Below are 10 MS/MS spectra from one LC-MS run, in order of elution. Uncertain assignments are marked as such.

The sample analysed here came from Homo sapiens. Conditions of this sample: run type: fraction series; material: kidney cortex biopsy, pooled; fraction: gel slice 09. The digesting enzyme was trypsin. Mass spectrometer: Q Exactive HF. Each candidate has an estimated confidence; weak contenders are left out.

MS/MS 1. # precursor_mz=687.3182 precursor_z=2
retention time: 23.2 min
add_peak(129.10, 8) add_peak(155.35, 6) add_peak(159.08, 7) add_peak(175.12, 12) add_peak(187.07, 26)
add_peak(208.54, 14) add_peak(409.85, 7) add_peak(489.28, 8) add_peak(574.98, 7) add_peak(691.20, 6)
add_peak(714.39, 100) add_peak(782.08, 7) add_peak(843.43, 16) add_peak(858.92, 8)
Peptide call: ADESQEPQSQVR 0.90
Calculated monoisotopic mass: 1372.6219 Da
From protein: Mannosyl-oligosaccharide 1,2-alpha-mannosidase IC (MAN1C1, Q9NR34)
Location: 161-172
Identified fragments: y6+ 714.39, b2+ 187.07, y7+ 843.43, y1+ 175.12, y4+ 489.28, a2+ 159.08

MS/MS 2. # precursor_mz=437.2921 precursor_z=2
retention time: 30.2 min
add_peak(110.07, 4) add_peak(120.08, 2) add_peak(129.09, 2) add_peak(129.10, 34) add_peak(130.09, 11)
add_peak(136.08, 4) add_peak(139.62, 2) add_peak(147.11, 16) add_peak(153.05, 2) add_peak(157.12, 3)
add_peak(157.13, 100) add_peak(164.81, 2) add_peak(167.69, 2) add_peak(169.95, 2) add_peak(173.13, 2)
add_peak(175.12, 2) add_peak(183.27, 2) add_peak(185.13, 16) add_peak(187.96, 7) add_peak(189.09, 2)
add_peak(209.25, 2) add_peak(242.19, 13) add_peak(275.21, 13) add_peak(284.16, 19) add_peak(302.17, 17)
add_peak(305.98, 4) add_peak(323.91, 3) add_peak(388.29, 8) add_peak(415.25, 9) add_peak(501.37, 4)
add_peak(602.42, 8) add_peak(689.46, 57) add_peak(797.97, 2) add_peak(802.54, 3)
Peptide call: AISTLLKK 0.99
Calculated monoisotopic mass: 872.5695 Da
From protein: Cleavage stimulation factor subunit 3 (CSTF3, Q12996)
Location: 331-338
Identified fragments: a2+ 157.13, y6+ 689.46, y1-H2O+ 129.10, int IST-H2O 284.16, int IST 302.17, b2+ 185.13, y1+ 147.11, y2+ 275.21, int LK 242.19, y1-NH3+ 130.09, int ISTL 415.25, y5+ 602.42, y3+ 388.29, y4+ 501.37, y7+ 802.54, int ST 189.09

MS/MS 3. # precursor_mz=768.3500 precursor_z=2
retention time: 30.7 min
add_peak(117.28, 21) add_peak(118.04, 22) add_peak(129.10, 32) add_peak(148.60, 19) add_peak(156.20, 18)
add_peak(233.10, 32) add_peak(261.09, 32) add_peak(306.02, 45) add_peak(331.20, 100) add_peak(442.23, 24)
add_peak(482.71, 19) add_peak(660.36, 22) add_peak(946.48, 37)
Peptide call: MEEEAGQTSIEPSK 0.90
Calculated monoisotopic mass: 1534.6821 Da
From protein: Protein zer-1 homolog (ZER1, Q7Z7L7)
Location: 300-313
Identified fragments: y3+ 331.20, y9+ 946.48, y1-H2O+ 129.10, b2+ 261.09, a2+ 233.10, y4-H2O+ 442.23, y6+ 660.36

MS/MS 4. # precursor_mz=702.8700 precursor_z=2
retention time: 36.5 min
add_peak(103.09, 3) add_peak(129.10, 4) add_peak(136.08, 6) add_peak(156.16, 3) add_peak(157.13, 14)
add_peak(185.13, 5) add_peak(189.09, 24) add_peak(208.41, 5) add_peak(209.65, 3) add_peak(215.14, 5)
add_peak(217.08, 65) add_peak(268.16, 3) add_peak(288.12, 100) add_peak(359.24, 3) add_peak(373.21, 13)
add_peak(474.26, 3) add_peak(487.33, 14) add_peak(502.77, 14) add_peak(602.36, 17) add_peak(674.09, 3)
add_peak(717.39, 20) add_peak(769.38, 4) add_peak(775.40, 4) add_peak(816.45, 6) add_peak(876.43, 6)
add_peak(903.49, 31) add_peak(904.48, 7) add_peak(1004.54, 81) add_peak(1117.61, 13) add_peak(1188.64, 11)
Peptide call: SEAITSVDDAIRK 0.99
Calculated monoisotopic mass: 1403.7256 Da
From protein: Epidermal growth factor receptor kinase substrate 8-like protein 2 (EPS8L2, Q9H6S3)
Location: 65-77
Identified fragments: b3+ 288.12, y9+ 1004.54, b2+ 217.08, y8+ 903.49, a2+ 189.09, y6+ 717.39, y5+ 602.36, int AI-CO 157.13, y4+ 487.33, y9++ 502.77, int AITS 373.21, y10+ 1117.61, y11+ 1188.64, y7+ 816.45, int IT 215.14, int AI 185.13, y1-H2O+ 129.10

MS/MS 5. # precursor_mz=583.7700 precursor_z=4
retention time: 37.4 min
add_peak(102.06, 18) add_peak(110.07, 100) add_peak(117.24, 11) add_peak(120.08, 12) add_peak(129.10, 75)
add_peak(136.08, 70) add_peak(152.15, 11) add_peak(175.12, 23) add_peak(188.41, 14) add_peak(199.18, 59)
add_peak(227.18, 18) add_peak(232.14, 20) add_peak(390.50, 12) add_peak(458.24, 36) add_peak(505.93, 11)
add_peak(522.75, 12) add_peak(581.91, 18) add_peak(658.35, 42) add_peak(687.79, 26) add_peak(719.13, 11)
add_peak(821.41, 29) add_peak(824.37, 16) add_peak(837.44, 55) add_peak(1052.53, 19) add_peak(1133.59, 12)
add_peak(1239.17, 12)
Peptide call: KDDRDASFHC[Carbamidomethyl]AAHYSLPEGR 0.90
Calculated monoisotopic mass: 2331.0451 Da
From protein: Basal cell adhesion molecule (BCAM, P50895)
Location: 228-247
Identified fragments: immonium H 110.07, immonium Y 136.08, y6+ 658.35, y4+ 458.24, y7+ 821.41, b12++ 687.79, y1+ 175.12, y2+ 232.14, immonium E 102.06, immonium F 120.08

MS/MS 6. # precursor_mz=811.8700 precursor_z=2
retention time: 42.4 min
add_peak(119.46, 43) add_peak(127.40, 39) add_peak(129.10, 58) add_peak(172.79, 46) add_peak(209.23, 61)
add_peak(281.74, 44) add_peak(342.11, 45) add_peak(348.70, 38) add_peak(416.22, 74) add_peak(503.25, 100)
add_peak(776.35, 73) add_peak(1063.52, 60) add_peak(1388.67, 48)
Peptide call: GDNSSVSSLC[Carbamidomethyl]ISPDGK 0.90
Calculated monoisotopic mass: 1621.7254 Da
From protein: WD repeat-containing protein 43 (WDR43, Q15061)
Location: 166-181
Identified fragments: y5+ 503.25, y4+ 416.22, y7+ 776.35, y10+ 1063.52, y1-H2O+ 129.10

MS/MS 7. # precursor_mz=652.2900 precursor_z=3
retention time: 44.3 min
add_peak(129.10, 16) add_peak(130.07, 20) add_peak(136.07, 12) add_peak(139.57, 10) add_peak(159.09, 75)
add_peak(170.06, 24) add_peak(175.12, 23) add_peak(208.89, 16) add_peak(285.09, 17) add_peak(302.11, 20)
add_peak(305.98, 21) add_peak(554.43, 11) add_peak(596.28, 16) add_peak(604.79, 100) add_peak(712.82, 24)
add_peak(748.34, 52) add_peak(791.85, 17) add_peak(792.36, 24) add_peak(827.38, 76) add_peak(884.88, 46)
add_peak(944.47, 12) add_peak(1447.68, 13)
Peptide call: WDASASEPEYMEEVRR 0.90
Calculated monoisotopic mass: 1953.8527 Da
From protein: Mitofusin-2 (MFN2, O95140)
Location: 260-275
Identified fragments: y9++ 604.79, y14++ 827.38, immonium W 159.09, y12++ 748.34, y15++ 884.88, y13++ isotope 792.36, y11++ 712.82, y1+ 175.12, b2+ 302.11, y13++ 791.85, y9-NH3++ 596.28, immonium Y 136.07

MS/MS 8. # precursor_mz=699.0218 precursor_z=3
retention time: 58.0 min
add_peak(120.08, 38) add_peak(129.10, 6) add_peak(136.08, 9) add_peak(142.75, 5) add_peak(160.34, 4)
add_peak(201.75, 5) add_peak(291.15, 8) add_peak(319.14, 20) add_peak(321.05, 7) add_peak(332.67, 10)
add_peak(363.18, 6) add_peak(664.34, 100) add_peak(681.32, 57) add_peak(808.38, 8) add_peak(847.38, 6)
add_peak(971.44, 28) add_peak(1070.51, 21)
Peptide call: LLEHGEEYVFTLPSAYAR 0.60; else anything else 0.40
Identified fragments: y6+ 664.34, immonium F 120.08, b8+ 971.44, b9+ 1070.51, y6++ 332.67, immonium Y 136.08, b7+ 808.38

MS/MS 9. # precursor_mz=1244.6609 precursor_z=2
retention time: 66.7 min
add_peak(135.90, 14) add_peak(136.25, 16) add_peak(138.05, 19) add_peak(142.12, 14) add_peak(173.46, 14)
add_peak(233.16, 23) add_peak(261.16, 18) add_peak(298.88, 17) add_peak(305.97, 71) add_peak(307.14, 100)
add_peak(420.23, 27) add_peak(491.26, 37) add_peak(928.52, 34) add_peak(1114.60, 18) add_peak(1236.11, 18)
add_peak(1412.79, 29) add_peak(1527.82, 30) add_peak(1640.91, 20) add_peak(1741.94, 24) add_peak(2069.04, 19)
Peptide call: LFEDELTLDNLTRPQLVALC[Carbamidomethyl]K 0.90
Calculated monoisotopic mass: 2487.3043 Da
From protein: Mitochondrial proton/calcium exchanger protein (LETM1, O95202)
Location: 311-331
Identified fragments: y2+ 307.14, y4+ 491.26, y8+ 928.52, y13+ 1527.82, y12+ 1412.79, y3+ 420.23, y15+ 1741.94, a2+ 233.16, y14+ 1640.91, b2+ 261.16, y19++ 1114.60

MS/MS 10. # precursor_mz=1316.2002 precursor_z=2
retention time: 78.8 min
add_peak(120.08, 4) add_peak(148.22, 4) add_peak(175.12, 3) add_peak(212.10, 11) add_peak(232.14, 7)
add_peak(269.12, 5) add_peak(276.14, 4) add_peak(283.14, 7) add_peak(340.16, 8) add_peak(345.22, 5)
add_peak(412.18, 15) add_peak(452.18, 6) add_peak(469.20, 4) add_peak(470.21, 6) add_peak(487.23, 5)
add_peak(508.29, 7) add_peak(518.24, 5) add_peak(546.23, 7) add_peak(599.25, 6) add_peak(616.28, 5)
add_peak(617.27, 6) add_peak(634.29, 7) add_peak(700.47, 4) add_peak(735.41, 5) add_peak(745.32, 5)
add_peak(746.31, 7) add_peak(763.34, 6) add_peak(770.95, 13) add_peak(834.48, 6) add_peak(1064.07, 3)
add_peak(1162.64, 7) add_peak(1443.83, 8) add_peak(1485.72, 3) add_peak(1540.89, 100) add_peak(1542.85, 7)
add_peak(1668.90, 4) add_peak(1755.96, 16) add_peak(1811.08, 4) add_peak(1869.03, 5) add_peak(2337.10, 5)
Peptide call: FFGPNAEISQPPALSQLVNLYLGR 0.90
Calculated monoisotopic mass: 2630.3857 Da
From protein: Ribosome quality control complex subunit TCF25 (TCF25, Q9BQ70)
Location: 482-505
Identified fragments: y14+ 1540.89, y16+ 1755.96, int PNAE 412.18, y14++ 770.95, int PN 212.10, int GPNA 340.16, y13+ 1443.83, y2+ 232.14, y10+ 1162.64, b7-NH3+ 746.31, b5-NH3+ 546.23, y4+ 508.29, int PNA 283.14, b7+ 763.34, b6-NH3+ 617.27, y7+ 834.48, y17+ 1869.03, int GPN 269.12, y6+ 735.41, b7-H2O+ 745.32, y3+ 345.22, b6-H2O+ 616.28, immonium F 120.08, y1+ 175.12